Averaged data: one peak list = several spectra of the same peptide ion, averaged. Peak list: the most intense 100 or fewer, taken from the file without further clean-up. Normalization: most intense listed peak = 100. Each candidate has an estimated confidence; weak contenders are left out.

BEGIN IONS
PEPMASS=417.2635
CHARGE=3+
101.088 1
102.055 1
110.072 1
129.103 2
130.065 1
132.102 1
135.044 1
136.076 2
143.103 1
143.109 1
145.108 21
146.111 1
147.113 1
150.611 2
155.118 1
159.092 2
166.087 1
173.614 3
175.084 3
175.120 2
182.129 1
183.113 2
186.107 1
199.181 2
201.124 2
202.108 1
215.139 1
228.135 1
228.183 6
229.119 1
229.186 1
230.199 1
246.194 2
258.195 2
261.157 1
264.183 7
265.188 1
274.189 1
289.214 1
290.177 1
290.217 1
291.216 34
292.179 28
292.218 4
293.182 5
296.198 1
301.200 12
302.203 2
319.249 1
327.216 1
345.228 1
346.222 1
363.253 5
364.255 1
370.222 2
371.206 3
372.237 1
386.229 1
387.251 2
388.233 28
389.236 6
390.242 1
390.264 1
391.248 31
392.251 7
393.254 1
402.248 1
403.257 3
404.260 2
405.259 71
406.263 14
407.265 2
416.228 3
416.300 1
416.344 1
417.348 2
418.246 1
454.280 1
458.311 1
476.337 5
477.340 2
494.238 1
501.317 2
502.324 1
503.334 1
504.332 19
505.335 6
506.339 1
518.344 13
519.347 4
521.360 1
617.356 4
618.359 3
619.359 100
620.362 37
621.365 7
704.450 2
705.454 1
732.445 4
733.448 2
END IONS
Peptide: [iTRAQ4plex]-FVLDLLNK[iTRAQ4plex]
Posterior probability: 99%
Mods: an iTRAQ 4-plex tag on the N-terminus and an iTRAQ 4-plex tag on K8; Stretches of unproven order: none
Ion assignments: tag ion (145.108), tag ion isotope (146.111), int(LD-CO) (201.124), int(LN) (228.135), int(LD) (229.119), a_1 (264.183), a_1 isotope (265.188), y_1-NH3 (274.189), y_1 (291.216), b_1 (292.179), y_1 isotope (292.218), b_1 isotope (293.182), a_2 (363.253), a_2 isotope (364.255), y_2-H2O (387.251), y_2-NH3 (388.233), y_2-NH3 isotope (389.236), y_2-NH3 2nd isotope (390.242), b_2 (391.248), b_2 isotope (392.251), b_2 2nd isotope (393.254), y_2 (405.259), y_2 isotope (406.263), y_2 2nd isotope (407.265), a_3 (476.337), a_3 isotope (477.340), y_3-NH3 (501.317), y_3-NH3 isotope (502.324), y_3-NH3 2nd isotope (503.334), b_3 (504.332), b_3 isotope (505.335), b_3 2nd isotope (506.339), y_3 (518.344), y_3 isotope (519.347), b_4 (619.359), b_4 isotope (620.362), b_4 2nd isotope (621.365), a_5 (704.450), a_5 isotope (705.454), b_5 (732.445), b_5 isotope (733.448)

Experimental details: This sample is of Plasmodium falciparum origin. Fragmentation: HCD.